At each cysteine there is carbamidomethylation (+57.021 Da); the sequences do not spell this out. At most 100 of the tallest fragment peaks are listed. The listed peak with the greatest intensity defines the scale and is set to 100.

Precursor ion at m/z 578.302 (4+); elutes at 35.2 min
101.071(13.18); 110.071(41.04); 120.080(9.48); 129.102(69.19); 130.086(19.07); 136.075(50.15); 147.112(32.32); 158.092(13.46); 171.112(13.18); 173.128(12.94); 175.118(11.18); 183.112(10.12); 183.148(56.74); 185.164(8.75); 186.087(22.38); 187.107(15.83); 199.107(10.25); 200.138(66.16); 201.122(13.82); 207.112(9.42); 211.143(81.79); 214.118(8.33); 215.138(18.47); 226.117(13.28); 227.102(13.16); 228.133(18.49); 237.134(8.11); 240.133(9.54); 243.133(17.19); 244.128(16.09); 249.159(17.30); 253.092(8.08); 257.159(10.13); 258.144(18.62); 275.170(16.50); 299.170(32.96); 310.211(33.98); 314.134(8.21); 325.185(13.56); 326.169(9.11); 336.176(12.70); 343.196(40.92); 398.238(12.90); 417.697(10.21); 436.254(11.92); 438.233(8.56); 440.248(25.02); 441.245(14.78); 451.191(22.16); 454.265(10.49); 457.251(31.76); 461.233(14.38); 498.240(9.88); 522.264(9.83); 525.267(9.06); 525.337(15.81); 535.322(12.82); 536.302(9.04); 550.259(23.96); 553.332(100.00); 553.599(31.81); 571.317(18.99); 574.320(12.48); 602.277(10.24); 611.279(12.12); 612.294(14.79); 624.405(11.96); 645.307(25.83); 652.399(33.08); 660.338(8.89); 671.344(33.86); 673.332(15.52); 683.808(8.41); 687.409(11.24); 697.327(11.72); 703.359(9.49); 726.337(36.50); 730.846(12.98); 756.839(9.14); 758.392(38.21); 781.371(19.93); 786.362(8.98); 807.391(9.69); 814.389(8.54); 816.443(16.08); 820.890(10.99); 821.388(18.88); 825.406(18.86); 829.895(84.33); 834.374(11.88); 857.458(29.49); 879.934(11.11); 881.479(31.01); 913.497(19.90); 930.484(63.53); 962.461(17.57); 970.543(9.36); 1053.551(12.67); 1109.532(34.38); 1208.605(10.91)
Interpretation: KDVPLVPTDHVFHVNSSYQK
Confidence: very high
Mods: none | Backbone bonds with an ion: 18 of 19 | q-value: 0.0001 | Source protein: Aspartate aminotransferase (LOC116291719, A0A6P8HQA5) | Peptide ends: one end was not made by the enzyme | Order not shown by the fragments: K1-D2
Interpreted peaks:
b5	553.332
y14(2+)	829.895
y1-H2O	129.102
immonium Y	136.075
immonium H	110.071
b3	343.196
y6	726.337
y9	1109.532
internal-VPL	310.211
b6	652.399
y1	147.112
y14(3+)	553.599
b4	440.248
internal-PTDHV	550.259
internal-PTDH	451.191
y13(2+)	781.371
y1-NH3	130.086
y14-NH3(2+)	821.388
y7	825.406
y2-NH3	258.144
y8	962.461
y2	275.170
b2	244.128
a5	525.337
y11(2+)	673.332
y5	612.294
b3-H2O	325.185
b2-H2O	226.117
immonium Q	101.071
b2-NH3	227.102
y12(2+)	730.846
b5-H2O	535.322
a6	624.405
internal-PTDHVF	697.327
y14-H2O(2+)	820.890
y10	1208.605
y2-H2O	257.159
internal-FHVN	498.240
y7-H2O	807.391
immonium F	120.080
b3-NH3	326.169
y4	525.267
b5-NH3	536.302
y3	438.233
internal-PTD	314.134

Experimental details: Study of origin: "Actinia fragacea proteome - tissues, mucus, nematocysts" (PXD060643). Biological source: Actinia fragacea. Sample conditions: extract: SDT buffer protein extract, trypsin digest. Proteolysis: trypsin. The peptide ions were fragmented by HCD; the mass spectrometer was Q Exactive HF.